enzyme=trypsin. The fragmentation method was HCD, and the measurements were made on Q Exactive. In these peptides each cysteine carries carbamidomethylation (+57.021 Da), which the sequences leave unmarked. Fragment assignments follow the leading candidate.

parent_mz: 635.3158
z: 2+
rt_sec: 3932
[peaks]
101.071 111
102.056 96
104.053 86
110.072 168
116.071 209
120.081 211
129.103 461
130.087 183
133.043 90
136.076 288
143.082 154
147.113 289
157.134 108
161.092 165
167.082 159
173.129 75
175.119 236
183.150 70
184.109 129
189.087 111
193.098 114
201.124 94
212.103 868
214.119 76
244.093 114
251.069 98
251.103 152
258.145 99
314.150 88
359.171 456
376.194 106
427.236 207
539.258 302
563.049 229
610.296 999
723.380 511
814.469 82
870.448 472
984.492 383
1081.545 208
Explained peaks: 175.119 [y1 +R], 376.194 [y3 +SN], 539.258 [y4 +Y], 610.296 [y5 +A], 723.380 [y6 +I], 870.448 [y7 +F], 984.492 [y8 +N], 1081.545 [y9 +P], 189.087 [b2 +ST], 359.171 [y3-NH3], 161.092 [a2], 258.145 [a3], 184.109 [PN-CO internal], 212.103 [PN internal], 251.103 [YS internal], 120.081 [imm. F], 136.076 [imm. Y]
Hits:
- STPNFIAYSNR, probability 0.99
Modifications: none
Molecular formula: C56H84N16O18
Theoretical neutral mass: 1268.6149 Da
Precursor error: +1.7 ppm